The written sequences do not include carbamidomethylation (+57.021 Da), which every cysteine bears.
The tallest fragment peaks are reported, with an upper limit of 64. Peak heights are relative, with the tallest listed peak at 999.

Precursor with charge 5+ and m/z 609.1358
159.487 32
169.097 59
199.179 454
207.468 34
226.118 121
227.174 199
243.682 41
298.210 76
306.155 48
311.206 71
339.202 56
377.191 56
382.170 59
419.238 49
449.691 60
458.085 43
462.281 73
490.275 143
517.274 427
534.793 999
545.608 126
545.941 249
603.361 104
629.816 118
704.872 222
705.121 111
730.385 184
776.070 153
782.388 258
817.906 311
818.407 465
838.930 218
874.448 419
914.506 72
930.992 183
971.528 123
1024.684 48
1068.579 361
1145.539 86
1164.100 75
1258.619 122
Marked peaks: 517.274 [y4], 730.385 [y6], 914.506 [y8], 971.528 [y9], 1068.579 [y10], 534.793 [y10(2+)], 776.070 [y21(3+)], 227.174 [b2], 298.210 [b3], 603.361 [b6], 930.992 [b17(2+)], 199.179 [a2], 169.097 [internal AP], 226.118 [internal PQ], 306.155 [internal PAH], 339.202 [internal LPQ], 377.191 [internal APAH], 419.238 [internal PAHL]
Rank 1: ILAPAHLPQEQSQRPGHIPGAINVPWSK
Confidence in the match: fairly confident
Molecular formula: C138H217N41O37 | Explained intensity: 52% | Cleavages seen: 10 of 27 | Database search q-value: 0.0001 | Order taken from the database: P4-H6, P8-H17, A21-I22, N23-V24, P25-K28

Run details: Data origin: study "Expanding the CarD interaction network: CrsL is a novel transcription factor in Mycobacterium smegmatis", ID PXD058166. The sample derives from Mycolicibacterium smegmatis. Recorded for this sample: material: cells; genotype: ApeB-FLAG; treatment: anhydrotetracycline induction; dose: 10 ng/mL anhydrotetracycline; time: stationary phase (24 h); medium: Middlebrook 7H9 with 0.2% glycerol and 0.05% Tween 80; extract: anti-FLAG immunoprecipitation eluate. Digest: trypsin. Fragmentation by HCD; spectra measured on Orbitrap Fusion Lumos.